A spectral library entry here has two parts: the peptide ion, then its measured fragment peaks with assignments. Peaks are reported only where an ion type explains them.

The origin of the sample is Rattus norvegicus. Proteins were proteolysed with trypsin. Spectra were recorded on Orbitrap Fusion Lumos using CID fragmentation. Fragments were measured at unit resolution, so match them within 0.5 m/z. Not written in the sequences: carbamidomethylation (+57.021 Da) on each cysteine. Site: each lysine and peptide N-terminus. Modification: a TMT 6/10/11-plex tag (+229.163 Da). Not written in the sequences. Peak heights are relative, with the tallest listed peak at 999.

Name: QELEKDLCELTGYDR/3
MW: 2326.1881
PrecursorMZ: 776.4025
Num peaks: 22
487.3 96 b2
544.1 101 b5++
601.5 999 b6++
658.0 134 b7++
701.3 76 a4
724.3 160 y6
729.3 152 b4
737.9 96 b8++
770.6 159 precursor-H2O+++
799.8 100 y11++
802.7 360 b9++
859.2 205 b10++
864.7 79 y12++
900.6 90 b11-H2O++
909.7 138 b11++
921.2 214 y13++
938.2 100 b12++
985.7 170 y14++
1013.4 84 y8
1077.0 550 b14++
1126.5 352 y9
1127.5 207 y9 isotope
Est. probability: 99%